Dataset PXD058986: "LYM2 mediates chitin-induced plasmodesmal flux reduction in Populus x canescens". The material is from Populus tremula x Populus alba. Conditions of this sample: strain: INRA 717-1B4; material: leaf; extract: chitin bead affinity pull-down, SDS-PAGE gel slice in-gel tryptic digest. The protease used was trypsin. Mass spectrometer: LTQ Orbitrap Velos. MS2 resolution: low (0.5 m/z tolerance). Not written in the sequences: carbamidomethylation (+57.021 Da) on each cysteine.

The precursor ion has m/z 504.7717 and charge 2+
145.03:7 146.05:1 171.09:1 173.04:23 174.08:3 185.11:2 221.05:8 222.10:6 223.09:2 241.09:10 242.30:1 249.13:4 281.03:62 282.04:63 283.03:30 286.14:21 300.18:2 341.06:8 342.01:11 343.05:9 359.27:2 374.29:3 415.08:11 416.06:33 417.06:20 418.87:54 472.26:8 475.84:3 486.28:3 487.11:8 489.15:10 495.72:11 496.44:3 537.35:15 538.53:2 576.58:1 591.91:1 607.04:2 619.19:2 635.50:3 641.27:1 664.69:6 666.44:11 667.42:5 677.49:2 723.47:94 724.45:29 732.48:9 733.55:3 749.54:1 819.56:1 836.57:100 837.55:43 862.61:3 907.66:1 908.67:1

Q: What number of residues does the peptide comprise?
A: 9 residues in total.

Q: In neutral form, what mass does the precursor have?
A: The calculation (m/z − 1.00728) × 2 returns 1007.529 Da.

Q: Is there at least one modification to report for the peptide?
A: No, none to report.

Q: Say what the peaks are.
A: 374.29 y3 | 537.35 y4 | 666.44 y5 | 723.47 y6 | 836.57 y7 | 418.87 y7²⁺ | 173.04 b2 | 286.14 b3 | 472.26 b5 | 635.50 b6 | 862.61 b8 | 732.48 b7-NH3 | 145.03 a2 | 495.72 precursor-H2O²⁺ | 538.53 y4 iso1 | 667.42 y5 iso1 | 724.45 y6 iso1 | 733.55 b7-NH3 iso1 | 837.55 y7 iso1

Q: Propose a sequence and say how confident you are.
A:
1. TALGEYNLK [0.99]

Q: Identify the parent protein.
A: Protein LOW PSII ACCUMULATION 1, chloroplastic-like (D5086_0000324630, A0A4U5LST6), residues 126 to 134; it is shared, with other genes numbering 1.

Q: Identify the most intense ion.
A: For m/z 836.57, the assignment is y7: the last 7 residues (LGEYNLK), charge 1+.